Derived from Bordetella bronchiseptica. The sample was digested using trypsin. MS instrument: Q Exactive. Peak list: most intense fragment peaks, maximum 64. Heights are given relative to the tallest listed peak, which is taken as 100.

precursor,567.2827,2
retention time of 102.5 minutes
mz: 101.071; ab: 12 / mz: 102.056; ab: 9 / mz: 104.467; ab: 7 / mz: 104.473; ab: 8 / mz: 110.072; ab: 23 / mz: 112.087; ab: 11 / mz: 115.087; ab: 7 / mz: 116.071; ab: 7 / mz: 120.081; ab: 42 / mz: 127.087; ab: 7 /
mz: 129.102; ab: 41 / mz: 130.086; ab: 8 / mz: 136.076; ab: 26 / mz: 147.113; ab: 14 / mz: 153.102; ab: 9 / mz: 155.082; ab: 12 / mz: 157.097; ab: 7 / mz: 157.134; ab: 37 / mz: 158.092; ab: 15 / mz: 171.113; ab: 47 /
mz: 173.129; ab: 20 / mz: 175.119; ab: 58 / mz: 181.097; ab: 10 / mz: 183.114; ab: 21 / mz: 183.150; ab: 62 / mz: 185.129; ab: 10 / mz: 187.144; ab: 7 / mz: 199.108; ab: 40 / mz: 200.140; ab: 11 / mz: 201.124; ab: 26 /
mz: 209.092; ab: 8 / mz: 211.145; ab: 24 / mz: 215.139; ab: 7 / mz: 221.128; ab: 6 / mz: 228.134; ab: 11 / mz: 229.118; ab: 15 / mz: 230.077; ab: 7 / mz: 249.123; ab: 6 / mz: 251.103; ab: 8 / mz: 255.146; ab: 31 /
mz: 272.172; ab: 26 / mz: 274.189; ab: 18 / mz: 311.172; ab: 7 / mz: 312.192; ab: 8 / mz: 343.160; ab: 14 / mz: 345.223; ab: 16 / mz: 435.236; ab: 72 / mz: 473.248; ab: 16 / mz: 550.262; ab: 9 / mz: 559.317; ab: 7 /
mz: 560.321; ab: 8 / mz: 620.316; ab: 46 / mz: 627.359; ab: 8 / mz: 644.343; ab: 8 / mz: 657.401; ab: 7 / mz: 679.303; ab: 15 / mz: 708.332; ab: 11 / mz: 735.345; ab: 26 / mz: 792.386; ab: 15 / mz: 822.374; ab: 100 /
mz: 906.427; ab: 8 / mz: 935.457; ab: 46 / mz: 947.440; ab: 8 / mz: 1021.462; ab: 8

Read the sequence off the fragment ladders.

For the precursor at m/z 567.2827 in charge state 2+, the neutral mass is 1132.551 Da.

From the C-terminus, the y series, with water plus one proton (19.018) as its origin:
y1 175.119: +156.101 = R
y2 272.172: +97.053 = P
y4 473.248: +201.076 = a gap that fits N + S (order open)
y5 620.316: +147.068 = F
y6 735.345: +115.029 = D
y7 822.374: +87.029 = S
y8 935.457: +113.083 = L/I
Remaining mass between the last y ion and MH+: 198.10 = a gap that fits P + T (order open)

b series (read from the N-terminus; start 1.007, a proton):
b2 199.108: +198.101 = a gap that fits P + T (order open)
b3 312.192: +113.084 = L/I

The steps fix (198.101 Da)LSDF(201.076 Da)PR, where a mass stands for residues that they leave open. L = Leu or Ile.

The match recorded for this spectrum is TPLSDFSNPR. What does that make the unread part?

Gap 198.101 -> TP (198.100)
Gap 201.076 -> SN (201.075)
The peptide's calculated mass is 1132.551 Da.

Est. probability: 99%
Peaks accounted for:
m/z 112.087: R-NH3 immonium
m/z 120.081: F immonium
m/z 158.092: y1-NH3
m/z 171.113: a2
m/z 173.129: int(LS-CO)
m/z 175.119: y1
m/z 181.097: b2-H2O
m/z 183.114: int(LS-H2O)
m/z 183.150: int(PL-CO)
m/z 199.108: b2
m/z 201.124: int(LS)
m/z 211.145: int(PL)
m/z 255.146: y2-NH3
m/z 272.172: y2
m/z 312.192: b3
m/z 473.248: y4
m/z 620.316: y5
m/z 735.345: y6
m/z 822.374: y7
m/z 935.457: y8
Apparently also in the isolation window: LDNLEDPYR, 2+, precursor 567.77. Ions: b2 229.118, b3 343.160, y3 435.236, y4 550.262, y5 679.303, y6 792.386, y8 1021.462